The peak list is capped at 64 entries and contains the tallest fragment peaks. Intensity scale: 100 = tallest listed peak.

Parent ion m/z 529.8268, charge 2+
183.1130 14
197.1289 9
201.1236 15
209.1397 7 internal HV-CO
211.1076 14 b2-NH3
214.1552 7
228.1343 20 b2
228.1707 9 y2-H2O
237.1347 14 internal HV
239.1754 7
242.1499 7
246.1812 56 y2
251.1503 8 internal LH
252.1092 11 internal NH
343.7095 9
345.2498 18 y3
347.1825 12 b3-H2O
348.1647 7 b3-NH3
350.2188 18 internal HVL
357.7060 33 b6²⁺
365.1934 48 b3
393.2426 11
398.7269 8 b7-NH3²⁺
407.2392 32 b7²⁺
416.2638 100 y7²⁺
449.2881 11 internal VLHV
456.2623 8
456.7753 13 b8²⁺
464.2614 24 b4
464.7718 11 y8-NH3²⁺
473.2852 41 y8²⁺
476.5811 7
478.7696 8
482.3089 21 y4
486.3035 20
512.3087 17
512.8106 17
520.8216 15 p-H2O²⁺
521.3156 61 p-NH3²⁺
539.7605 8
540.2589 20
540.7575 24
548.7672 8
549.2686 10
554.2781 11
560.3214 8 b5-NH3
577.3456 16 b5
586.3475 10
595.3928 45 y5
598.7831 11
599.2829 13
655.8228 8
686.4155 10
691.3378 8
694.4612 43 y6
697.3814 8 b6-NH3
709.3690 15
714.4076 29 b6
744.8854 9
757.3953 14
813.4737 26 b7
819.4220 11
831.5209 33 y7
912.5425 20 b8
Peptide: LNHVLHVVK 0.99
Mods: none
Molecular formula: C49H83N15O11
Monoisotopic mass: 1057.6396 Da
Mass error: -0.6 ppm
Explained intensity: 71%
Backbone bonds with an ion: 8 of 8
Source protein: Serine-protein kinase ATM (ATM, Q13315)
Taxon: Homo sapiens
Precursor neutral mass: 1057.639 Da
Termini: one end was not made by the enzyme

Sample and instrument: The sample was obtained from Homo sapiens. Sample details: material: purified recombinant MRN complex with ATM and DNA; strain: Expi293F (expression host); treatment: BS3 crosslinking with 80 bp dsDNA, ATP and ATM; extract: in-gel trypsin digest. Proteins were cut into peptides with trypsin. Spectrometer: Orbitrap Exploris 480. Note that fragments of known charge are reported as if singly charged.